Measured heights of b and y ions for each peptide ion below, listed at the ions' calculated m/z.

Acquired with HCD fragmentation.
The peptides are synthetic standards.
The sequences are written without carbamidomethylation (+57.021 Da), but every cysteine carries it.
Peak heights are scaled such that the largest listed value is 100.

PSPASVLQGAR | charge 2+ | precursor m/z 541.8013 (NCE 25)
185.0921 16 b2
303.1775 2 y3
353.1819 3 b4
431.2361 3 y4
440.2140 1 b5
449.7589 100 y9 2+
493.2749 10 y10 2+
539.2824 1 b6
544.3202 7 y5
643.3886 4 y6
730.4206 10 y7
801.4577 5 y8
898.5105 28 y9
985.5425 5 y10

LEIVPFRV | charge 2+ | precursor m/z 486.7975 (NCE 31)
243.1339 86 b2
259.6579 9 y4 2+
356.2180 19 b3
421.2558 3 y3
518.3085 100 y4
617.3770 38 y5
730.4610 77 y6
859.5036 16 y7

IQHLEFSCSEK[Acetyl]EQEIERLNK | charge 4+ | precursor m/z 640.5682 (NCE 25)
147.1128 2 y1
242.1499 4 b2
311.1714 7 b5 2+
379.2088 6 b3
384.7056 5 b6 2+
428.2216 16 b7 2+
443.5771 4 y10 3+
451.2587 1 y7 2+
486.5913 2 y11 3+
492.2929 2 b4
508.2369 11 b8 2+
515.2880 6 y8 2+
515.6020 14 y12 3+
530.3409 1 y4
551.7529 1 b9 2+
568.9456 18 y13 3+
579.8093 21 y9 2+
597.9562 17 y14 3+
616.2742 2 b10 2+
621.3355 17 b5
646.9791 6 y15 3+
659.3835 4 y5
664.8621 43 y10 2+
701.3270 2 b11 2+
729.3834 35 y11 2+
765.8483 1 b12 2+
768.4039 16 b6
772.8994 100 y12 2+
816.0604 2 y19 3+
852.9147 51 y13 2+
855.4359 11 b7
896.4307 22 y14 2+
969.9649 5 y15 2+
1015.4666 4 b8
1034.4862 1 y16 2+
1102.4987 2 b9

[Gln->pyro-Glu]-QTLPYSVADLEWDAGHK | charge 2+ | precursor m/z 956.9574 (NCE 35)
147.1128 7 y1
284.1717 35 y2
326.1711 5 b3
341.1932 36 y3
412.2303 78 y4
423.2238 50 b4
527.2573 41 y5
571.2673 3 y10 2+
586.2871 19 b5
664.3175 4 y12 2+
673.3192 7 b6
713.3365 49 y6
745.8492 1 y13 2+
794.3755 11 y14 2+
842.3792 31 y7
955.4632 39 y8
1070.4901 45 y9
1141.5272 100 y10
1240.5957 32 y11
1327.6277 59 y12
1490.6910 14 y13
1587.7438 10 y14

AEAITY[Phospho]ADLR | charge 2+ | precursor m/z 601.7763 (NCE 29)
175.1190 8 y1
201.0870 42 b2
272.1241 47 b3
288.2030 26 y2
385.2082 4 b4
403.2299 2 y3
409.6758 14 y6 2+
466.2179 11 y7 2+
474.2671 7 y4
486.2558 2 b5
501.7364 4 y8 2+
717.2968 21 y5
818.3444 100 y6
931.4285 30 y7
1002.4656 41 y8